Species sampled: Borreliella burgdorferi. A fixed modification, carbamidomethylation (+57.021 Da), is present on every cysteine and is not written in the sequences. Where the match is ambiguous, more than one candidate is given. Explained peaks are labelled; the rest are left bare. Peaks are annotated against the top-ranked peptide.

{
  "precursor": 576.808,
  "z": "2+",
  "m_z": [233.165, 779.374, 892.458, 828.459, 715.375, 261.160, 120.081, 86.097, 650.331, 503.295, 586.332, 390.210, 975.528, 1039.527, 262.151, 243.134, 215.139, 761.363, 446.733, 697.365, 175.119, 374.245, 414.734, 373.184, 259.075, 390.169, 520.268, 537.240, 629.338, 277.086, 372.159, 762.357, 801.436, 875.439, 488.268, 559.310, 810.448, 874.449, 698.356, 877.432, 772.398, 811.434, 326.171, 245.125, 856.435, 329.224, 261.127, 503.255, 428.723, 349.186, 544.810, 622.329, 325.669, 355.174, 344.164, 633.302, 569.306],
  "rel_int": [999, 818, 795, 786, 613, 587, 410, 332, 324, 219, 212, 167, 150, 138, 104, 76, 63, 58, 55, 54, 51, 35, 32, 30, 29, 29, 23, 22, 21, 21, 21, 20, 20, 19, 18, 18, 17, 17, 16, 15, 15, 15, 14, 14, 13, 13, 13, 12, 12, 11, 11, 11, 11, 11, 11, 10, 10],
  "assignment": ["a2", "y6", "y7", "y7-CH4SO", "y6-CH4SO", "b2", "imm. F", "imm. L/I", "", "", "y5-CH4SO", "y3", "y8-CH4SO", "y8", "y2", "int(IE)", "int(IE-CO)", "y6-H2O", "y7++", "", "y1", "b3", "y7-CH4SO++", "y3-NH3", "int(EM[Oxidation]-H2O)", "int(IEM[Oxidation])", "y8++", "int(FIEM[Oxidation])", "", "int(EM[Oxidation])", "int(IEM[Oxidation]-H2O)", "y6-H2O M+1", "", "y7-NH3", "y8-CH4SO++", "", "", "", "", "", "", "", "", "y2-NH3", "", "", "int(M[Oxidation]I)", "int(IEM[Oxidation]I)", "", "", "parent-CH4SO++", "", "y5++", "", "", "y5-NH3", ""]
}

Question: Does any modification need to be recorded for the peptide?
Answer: The answer is yes: oxidation on M5.

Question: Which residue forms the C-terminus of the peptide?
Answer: Arginine, i.e. R.

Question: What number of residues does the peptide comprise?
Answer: It contains 9 residues.

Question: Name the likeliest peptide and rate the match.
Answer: LFIEM[Oxidation]IQSR
How sure: 99%
Alternatives: n/a

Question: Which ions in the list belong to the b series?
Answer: b2 and b3.

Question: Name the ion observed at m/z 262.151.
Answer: The ion at m/z 262.151 is y2, corresponding to the last 2 residues (SR), charge 1+.